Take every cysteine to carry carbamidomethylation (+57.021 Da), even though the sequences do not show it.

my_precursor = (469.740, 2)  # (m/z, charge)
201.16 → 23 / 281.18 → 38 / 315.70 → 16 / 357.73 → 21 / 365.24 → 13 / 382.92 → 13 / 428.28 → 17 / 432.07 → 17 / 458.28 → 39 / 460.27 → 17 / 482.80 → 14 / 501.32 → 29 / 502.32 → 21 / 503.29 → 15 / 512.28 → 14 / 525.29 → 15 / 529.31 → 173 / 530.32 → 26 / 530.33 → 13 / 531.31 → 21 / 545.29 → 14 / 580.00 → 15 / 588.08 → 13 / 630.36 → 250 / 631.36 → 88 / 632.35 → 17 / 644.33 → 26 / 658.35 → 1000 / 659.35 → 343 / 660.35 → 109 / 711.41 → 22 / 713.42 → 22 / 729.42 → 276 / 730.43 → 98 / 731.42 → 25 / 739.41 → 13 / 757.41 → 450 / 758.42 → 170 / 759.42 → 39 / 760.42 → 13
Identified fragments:
mz,ion
281.18,y2
458.28,b4
501.32,a5
529.31,b5
530.32,b5 isotope
630.36,a6
658.35,b6
659.35,b6 isotope
729.42,a7
757.41,b7
758.42,b7 isotope
What it could be:
* MRIGAEVY: tentative
* MRLGAEVY: tentative

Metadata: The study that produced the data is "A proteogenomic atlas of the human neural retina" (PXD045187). Derived from Homo sapiens. Experimental condition: material: neural retina; clinical group: healthy (no visual impairment). Digestion enzyme: chymotrypsin. Instrument | timsTOF Pro 2. MS2 resolution: low (0.5 m/z tolerance).